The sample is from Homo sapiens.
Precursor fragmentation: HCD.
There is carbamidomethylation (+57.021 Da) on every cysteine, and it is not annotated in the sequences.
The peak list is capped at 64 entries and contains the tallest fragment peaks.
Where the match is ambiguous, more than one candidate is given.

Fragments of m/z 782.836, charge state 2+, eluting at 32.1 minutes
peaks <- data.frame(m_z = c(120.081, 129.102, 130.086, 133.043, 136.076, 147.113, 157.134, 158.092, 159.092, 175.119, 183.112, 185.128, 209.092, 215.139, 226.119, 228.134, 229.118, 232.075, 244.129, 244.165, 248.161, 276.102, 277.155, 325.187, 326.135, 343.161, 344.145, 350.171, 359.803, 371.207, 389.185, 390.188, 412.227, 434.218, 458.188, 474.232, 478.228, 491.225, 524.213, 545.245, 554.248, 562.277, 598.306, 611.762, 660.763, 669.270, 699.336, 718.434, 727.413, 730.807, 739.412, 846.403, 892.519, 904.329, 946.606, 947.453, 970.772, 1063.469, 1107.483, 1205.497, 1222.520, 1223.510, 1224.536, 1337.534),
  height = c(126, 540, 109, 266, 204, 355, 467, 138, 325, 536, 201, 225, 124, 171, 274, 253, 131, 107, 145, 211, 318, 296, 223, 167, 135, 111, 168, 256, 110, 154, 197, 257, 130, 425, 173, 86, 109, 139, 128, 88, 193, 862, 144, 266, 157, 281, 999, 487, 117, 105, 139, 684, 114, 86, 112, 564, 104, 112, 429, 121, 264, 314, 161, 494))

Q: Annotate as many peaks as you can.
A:
* 120.081 = F immonium
* 133.043 = C(cam) immonium
* 158.092 = y1-NH3
* 175.119 = y1
* 228.134 = b2
* 229.118 = internal ID
* 343.161 = b3
* 344.145 = internal IDD
* 434.218 = y3
* 458.188 = b4
* 474.232 = y7^2
* 545.245 = y4-NH3
* 554.248 = y8^2
* 562.277 = y4
* 611.762 = y9^2
* 660.763 = y10-NH3^2
* 669.270 = y10^2
* 699.336 = y5
* 846.403 = y6
* 947.453 = y7
* 1107.483 = y8
* 1222.520 = y9
* 1337.534 = y10

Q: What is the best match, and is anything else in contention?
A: (carb)-AIDDCTFHQCVR
Confidence in the match: 99%

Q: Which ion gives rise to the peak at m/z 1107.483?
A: m/z 1107.483 = y8; the last 8 residues (CTFHQCVR), charge 1+.

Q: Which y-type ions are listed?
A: y1, y3, y4, y5, y6, y7, y8, y9 and y10.

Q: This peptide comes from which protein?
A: AP-2 complex subunit mu (AP2M1, Q96CW1), residues 242 to 253.